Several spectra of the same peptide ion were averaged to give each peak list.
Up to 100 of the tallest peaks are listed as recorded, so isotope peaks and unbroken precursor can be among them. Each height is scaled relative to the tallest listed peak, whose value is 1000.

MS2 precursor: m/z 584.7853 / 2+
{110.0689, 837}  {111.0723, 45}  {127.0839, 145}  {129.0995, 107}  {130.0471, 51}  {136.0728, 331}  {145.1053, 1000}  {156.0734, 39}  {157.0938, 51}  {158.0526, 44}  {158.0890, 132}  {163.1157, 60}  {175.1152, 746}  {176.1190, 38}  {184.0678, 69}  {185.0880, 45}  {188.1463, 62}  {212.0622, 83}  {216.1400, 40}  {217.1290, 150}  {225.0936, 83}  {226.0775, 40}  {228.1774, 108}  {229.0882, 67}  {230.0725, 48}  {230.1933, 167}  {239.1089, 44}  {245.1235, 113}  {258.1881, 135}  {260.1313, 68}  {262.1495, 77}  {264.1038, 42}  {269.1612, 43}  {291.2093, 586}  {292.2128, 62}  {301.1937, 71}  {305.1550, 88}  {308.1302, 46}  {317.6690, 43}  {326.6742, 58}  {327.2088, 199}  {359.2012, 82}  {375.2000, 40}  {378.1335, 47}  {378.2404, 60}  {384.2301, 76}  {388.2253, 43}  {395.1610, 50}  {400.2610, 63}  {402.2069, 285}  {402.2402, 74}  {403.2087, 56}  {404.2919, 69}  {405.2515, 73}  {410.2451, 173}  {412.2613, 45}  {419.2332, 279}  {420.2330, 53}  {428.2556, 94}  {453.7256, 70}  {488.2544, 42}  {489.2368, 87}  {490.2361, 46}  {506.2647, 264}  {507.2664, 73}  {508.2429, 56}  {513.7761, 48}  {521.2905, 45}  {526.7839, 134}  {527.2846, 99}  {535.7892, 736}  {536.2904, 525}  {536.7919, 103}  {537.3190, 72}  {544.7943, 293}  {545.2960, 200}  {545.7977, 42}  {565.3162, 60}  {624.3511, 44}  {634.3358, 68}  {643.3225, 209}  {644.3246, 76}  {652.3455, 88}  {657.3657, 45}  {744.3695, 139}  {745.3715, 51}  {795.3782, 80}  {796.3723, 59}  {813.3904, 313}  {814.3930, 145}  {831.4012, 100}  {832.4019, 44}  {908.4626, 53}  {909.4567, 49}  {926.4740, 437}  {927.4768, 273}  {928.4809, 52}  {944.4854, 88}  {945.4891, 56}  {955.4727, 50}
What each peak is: y1 +R = 175.12, y3 +PF = 419.23, y4 +S = 506.26, y5 +H = 643.32, y6 +T = 744.37, b1 +(itraq4)-L = 258.19, y1-NH3 = 158.09, y2-NH3 = 305.16, y3-NH3 = 402.21, y4-H2O = 488.25, y4-NH3 = 489.24, y4-NH3^2+ = 245.12, y7-H3PO4 = 813.39, b2-H3PO4 = 327.21, b3-H3PO4 = 428.26, b4-H3PO4 = 565.32, b5-H3PO4 = 652.35, b5-H3PO4^2+ = 326.67, b6-H3PO4^2+ = 375.20, a1 = 230.19, parent-H3PO4^2+ = 535.79, int(SP-CO) = 157.09, int(SP) = 185.09, int(HS) = 225.09, int(TH) = 239.11, imm. H = 110.07, intact tag = 145.11, imm. H isotope = 111.07, y1 isotope = 176.12, y3-NH3 isotope = 403.21, y3 isotope = 420.23, y4-NH3 isotope = 490.24, y4 isotope = 507.27, parent-H3PO4^2+ isotope = 536.29, parent-H3PO4^2+ 2nd isotope = 536.79, y5 isotope = 644.32, y6 isotope = 745.37, y7-H3PO4 isotope = 814.39
Candidate: (itraq4)-LS(ph)THSPFR
P(correct): 95%
Other candidates: none in contention
Mods: an iTRAQ 4-plex tag on the N-terminus and phosphorylation on S2
Explained intensity: 56%
Stretches of unproven order: P6-F7

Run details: The sample analysed here came from Plasmodium falciparum. MS/MS fragmentation: HCD.